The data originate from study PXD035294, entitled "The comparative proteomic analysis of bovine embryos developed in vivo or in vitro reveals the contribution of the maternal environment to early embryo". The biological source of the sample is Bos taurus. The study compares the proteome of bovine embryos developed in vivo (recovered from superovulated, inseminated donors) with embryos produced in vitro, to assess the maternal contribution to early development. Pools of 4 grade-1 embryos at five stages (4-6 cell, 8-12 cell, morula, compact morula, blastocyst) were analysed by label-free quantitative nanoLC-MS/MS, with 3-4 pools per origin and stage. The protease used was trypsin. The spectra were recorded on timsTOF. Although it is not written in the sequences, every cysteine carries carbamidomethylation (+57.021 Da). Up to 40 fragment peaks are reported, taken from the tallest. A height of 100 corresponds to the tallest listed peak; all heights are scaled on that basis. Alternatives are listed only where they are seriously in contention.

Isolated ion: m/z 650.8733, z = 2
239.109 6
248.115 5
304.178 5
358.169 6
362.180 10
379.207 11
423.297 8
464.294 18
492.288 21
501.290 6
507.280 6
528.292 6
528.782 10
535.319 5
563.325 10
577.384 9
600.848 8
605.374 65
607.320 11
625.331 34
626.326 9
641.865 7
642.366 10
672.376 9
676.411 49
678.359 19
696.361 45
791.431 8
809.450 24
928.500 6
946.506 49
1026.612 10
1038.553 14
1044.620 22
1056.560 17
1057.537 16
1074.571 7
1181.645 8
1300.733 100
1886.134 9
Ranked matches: {"LLQHLAPVATHT": "secure"}
Elemental formula: C59H97N17O16
Mass error: +1.6 ppm
Cleavages seen: 7 of 11
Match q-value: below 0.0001
From protein: Inositol polyphosphate 1-phosphatase (INPP1, P21327)
Taxon: Bos taurus
Precursor neutral mass: 1299.732 Da
Ions assigned:
- 239.109: y2-H2O+
- 358.169: y3+
- 379.207: internal LQH
- 464.294: a4+
- 492.288: b4+
- 528.782: y10-H2O++
- 577.384: a5+
- 605.374: b5+
- 607.320: y6-H2O+
- 625.331: y6+
- 641.865: precursor-H2O++
- 642.366: precursor-NH3++
- 676.411: b6+
- 678.359: y7-H2O+
- 696.361: y7+
- 791.431: y8-H2O+
- 809.450: y8+
- 928.500: y9-H2O+
- 946.506: y9+
- 1026.612: b10-H2O+
- 1044.620: b10+
- 1056.560: y10-H2O+
- 1057.537: y10-NH3+
- 1074.571: y10+
- 1300.733: precursor+